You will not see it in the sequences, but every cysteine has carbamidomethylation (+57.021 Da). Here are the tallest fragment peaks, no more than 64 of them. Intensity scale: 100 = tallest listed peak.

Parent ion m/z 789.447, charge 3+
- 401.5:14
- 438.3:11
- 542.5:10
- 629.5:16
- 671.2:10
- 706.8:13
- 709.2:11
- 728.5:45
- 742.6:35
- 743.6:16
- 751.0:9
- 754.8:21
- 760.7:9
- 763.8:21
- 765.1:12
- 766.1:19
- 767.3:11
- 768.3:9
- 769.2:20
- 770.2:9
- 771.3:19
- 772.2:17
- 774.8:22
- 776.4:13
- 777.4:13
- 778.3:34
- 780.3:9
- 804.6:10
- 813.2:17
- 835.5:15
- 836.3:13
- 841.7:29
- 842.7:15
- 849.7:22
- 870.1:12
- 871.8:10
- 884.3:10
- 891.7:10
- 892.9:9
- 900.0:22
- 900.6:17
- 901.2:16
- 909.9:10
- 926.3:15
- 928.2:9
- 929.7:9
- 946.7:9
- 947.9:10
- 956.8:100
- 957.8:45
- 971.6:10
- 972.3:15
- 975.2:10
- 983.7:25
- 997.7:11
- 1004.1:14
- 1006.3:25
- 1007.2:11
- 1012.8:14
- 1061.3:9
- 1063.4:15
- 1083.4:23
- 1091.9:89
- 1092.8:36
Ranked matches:
1. ALGNVLEEEAKENKVILDLLR: 0.99
Elemental formula: C104H180N28O34
Matched intensity: 44%
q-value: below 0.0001
Neutral mass: 2365.319 Da
Residues the ladder does not order: A1-L2, L6-E8, A10-K14, L19-R21
Fragment ions:
- 401.5:14 (y3)
- 438.3:11 (b5-NH3)
- 542.5:10 (unknown)
- 629.5:16 (y5)
- 671.2:10 (y11^2+ or y17^3+)
- 706.8:13 (y12^2+)
- 709.2:11 (unknown)
- 728.5:45 (y19^3+)
- 742.6:35 (y6)
- 743.6:16 (y6 isotope)
- 751.0:9 (unknown)
- 754.8:21 (unknown)
- 760.7:9 (unknown)
- 763.8:21 (b14^2+)
- 765.1:12 (unknown)
- 766.1:19 (unknown)
- 767.3:11 (unknown)
- 768.3:9 (unknown)
- 769.2:20 (unknown)
- 770.2:9 (unknown)
- 771.3:19 (y13^2+)
- 772.2:17 (unknown)
- 774.8:22 (unknown)
- 776.4:13 (unknown)
- 777.4:13 (unknown)
- 778.3:34 (unknown)
- 780.3:9 (unknown)
- 804.6:10 (unknown)
- 813.2:17 (b15^2+)
- 835.5:15 (unknown)
- 836.3:13 (unknown)
- 841.7:29 (y7)
- 842.7:15 (y7 isotope)
- 849.7:22 (unknown)
- 870.1:12 (unknown)
- 871.8:10 (unknown)
- 884.3:10 (unknown)
- 891.7:10 (unknown)
- 892.9:9 (unknown)
- 900.0:22 (unknown)
- 900.6:17 (unknown)
- 901.2:16 (unknown)
- 909.9:10 (unknown)
- 926.3:15 (b17^2+)
- 928.2:9 (unknown)
- 929.7:9 (unknown)
- 946.7:9 (unknown)
- 947.9:10 (unknown)
- 956.8:100 (y16^2+)
- 957.8:45 (unknown)
- 971.6:10 (unknown)
- 972.3:15 (unknown)
- 975.2:10 (unknown)
- 983.7:25 (b18^2+)
- 997.7:11 (unknown)
- 1004.1:14 (unknown)
- 1006.3:25 (y17^2+)
- 1007.2:11 (unknown)
- 1012.8:14 (unknown)
- 1061.3:9 (unknown)
- 1063.4:15 (y18^2+)
- 1083.4:23 (unknown)
- 1091.9:89 (y19^2+)
- 1092.8:36 (unknown)

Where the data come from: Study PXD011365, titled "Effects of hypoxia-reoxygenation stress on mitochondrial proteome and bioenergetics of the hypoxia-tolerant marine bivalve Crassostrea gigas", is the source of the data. The material is from Magallana gigas. Sample conditions: material: gill mitochondria; extract: phosphoprotein-enriched mitochondrial proteins. Proteins were proteolysed with trypsin. MS2 resolution: low (0.5 m/z tolerance).